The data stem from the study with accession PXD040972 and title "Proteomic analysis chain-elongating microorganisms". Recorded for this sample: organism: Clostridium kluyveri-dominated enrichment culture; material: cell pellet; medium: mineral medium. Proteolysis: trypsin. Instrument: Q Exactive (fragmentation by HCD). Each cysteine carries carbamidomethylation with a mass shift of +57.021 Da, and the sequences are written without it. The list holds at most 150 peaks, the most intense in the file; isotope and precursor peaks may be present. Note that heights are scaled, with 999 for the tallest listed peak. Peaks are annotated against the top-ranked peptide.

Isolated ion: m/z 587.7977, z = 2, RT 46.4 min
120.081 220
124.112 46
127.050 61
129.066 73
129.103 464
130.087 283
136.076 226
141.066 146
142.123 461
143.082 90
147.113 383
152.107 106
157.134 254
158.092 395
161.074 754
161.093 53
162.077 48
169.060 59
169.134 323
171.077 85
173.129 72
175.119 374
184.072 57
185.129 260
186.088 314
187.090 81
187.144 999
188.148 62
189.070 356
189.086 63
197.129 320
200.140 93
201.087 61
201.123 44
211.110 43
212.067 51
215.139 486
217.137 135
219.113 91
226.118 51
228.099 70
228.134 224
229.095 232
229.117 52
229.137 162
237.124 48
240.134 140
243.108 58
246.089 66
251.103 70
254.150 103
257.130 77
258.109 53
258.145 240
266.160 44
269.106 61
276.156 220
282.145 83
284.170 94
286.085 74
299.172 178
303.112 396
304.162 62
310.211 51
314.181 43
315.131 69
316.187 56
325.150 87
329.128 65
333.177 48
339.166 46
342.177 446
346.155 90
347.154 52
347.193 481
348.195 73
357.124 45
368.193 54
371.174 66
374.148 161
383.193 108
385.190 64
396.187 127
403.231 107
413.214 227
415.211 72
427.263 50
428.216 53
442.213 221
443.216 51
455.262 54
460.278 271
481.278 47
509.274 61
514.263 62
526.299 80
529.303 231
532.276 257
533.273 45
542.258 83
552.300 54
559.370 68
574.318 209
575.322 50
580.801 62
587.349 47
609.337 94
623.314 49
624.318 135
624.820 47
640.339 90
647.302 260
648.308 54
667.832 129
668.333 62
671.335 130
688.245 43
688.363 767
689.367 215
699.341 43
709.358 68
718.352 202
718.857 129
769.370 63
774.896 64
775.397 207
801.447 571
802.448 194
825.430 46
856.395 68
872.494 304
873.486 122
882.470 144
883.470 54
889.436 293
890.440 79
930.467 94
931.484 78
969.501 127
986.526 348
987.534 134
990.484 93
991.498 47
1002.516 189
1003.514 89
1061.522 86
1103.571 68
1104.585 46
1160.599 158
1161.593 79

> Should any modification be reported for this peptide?
No, there is none to report.

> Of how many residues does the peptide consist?
Number of residues: 11.

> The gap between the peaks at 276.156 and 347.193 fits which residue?
The spacing comes out at 71.037. That corresponds to alanine (A), residue mass 71.037.

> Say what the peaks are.
y1 147.113; y2 276.156; y3 347.193; y4 460.278; y5 574.318; y6 688.363; y7 801.447; y9 986.526; b2 189.070; b3 303.112; b4 374.148; y1-18 129.103; y1-17 130.087; y2-18 258.145; y6-17 671.335; y9-17 969.501; b3-17 286.085; b4-17 357.124; a2 161.074; a4 346.155; int. NAL 299.172; int. LNN 342.177; int. NALN 413.214; int. NLAE 428.216; int. LNNL 455.262; a2 13C 162.077; y3 13C 348.195; y5 13C 575.322; y6 13C 689.367; y7 13C 802.448; y9 13C 987.534

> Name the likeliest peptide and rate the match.
- GMNALNNLAEK | 99%

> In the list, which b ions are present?
b2, b3 and b4.

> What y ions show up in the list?
y1, y2, y3, y4, y5, y6, y7 and y9.